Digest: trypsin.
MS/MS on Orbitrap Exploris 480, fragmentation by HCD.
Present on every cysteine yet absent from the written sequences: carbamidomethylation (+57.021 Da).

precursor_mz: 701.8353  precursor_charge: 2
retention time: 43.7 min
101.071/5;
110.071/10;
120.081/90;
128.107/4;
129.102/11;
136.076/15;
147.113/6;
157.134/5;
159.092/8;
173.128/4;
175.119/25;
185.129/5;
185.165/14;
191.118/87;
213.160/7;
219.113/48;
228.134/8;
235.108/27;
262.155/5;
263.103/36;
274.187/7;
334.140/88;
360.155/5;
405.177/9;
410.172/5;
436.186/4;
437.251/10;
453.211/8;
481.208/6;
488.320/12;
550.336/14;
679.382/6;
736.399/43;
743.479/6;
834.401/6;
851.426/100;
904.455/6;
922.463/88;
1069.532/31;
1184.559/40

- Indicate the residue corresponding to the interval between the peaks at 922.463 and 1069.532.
  The interval measures 147.069 and matches phenylalanine (F), residue mass 147.068.

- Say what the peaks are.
  175.119 → y1
274.187 → y2
437.251 → y3
550.336 → y4
679.382 → y5
736.399 → y6
851.426 → y7
922.463 → y8
1069.532 → y9
1184.559 → y10
219.113 → b2
334.140 → b3
481.208 → b4
834.401 → y7-NH3
904.455 → y8-H2O
191.118 → a2
453.211 → a4
235.108 → int(FD-CO)
263.103 → int(FD)
410.172 → int(FDF)
120.081 → Imm-F
136.076 → Imm-Y

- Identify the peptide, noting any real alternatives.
  - AFDFAN(+0.98)GEIYVR, probability 99%

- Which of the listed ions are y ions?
  y1, y2, y3, y4, y5, y6, y7, y8, y9 and y10.